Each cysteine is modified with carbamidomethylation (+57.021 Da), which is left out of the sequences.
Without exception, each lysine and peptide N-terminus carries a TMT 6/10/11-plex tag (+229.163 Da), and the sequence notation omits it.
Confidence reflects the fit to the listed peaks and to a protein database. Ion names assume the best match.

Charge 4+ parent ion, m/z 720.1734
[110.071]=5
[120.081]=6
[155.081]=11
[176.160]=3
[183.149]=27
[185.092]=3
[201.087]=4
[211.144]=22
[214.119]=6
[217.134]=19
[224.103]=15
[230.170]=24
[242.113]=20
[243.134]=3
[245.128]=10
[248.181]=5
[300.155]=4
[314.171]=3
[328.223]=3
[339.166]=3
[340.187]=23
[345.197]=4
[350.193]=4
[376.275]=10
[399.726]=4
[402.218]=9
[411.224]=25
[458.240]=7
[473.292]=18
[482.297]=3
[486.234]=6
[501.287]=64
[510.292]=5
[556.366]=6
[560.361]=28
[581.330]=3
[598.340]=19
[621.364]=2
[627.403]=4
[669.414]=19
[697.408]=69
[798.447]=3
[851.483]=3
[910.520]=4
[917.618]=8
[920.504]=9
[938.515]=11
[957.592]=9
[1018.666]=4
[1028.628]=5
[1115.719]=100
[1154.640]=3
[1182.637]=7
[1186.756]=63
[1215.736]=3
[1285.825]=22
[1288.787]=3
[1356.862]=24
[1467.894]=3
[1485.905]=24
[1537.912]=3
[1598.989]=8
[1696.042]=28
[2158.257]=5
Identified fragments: immonium F 120.081, internal PG 155.081, internal PL-CO 183.149, internal SP 185.092, internal EA 201.087, internal PL 211.144, internal PF-CO 217.134, internal PGS-H2O 224.103, tag ion 230.170, internal PGS 242.113, internal LE 243.134, internal PF 245.128, internal EAV 300.155, internal LEA 314.171, internal PGSP 339.166, internal PLE 340.187, b1 345.197, y1 376.275, b2 402.218, internal PLEA 411.224, a3 473.292, internal PGSPF 486.234, b3 501.287, internal PLEAV 510.292, internal PTK 556.366, y3 560.361, internal PLEAVA 581.330, b4 598.340, internal APTK 627.403, a5 669.414, b5 697.408, b7 851.483, a8 910.520, y4 917.618, b8-H2O 920.504, b8 938.515, y5 1018.666, y6 1115.719, a10 1154.640, b10 1182.637, y7 1186.756, y8 1285.825, y9 1356.862, y10-H2O 1467.894, y10 1485.905, y11 1598.989, y12 1696.042
First choice: DGVPVPGSPFPLEAVAPTKPSK (prob. 99%)
Molecular formula: C125[13C]12H220N27[15N]3O36 | Calculated monoisotopic mass: 2876.6620 Da | Error: +0.9 ppm | Share of listed intensity explained: 92% | Species: Homo sapiens | Neutral mass: 2876.664 Da | Stretches of unproven order: P6-G7, P9-F10, P20-S21

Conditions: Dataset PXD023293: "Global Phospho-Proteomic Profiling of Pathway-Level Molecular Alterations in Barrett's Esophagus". Taxonomy: Homo sapiens. Sample details: material: esophageal biopsy; multiplexed: Barrett's esophagus, paired adjacent normal and non-Barrett's control biopsies. Protease for the digest: trypsin. Mass spectrometer used: Q Exactive HF-X. Where isotope peaks gave a fragment's charge, it was converted to its singly charged m/z.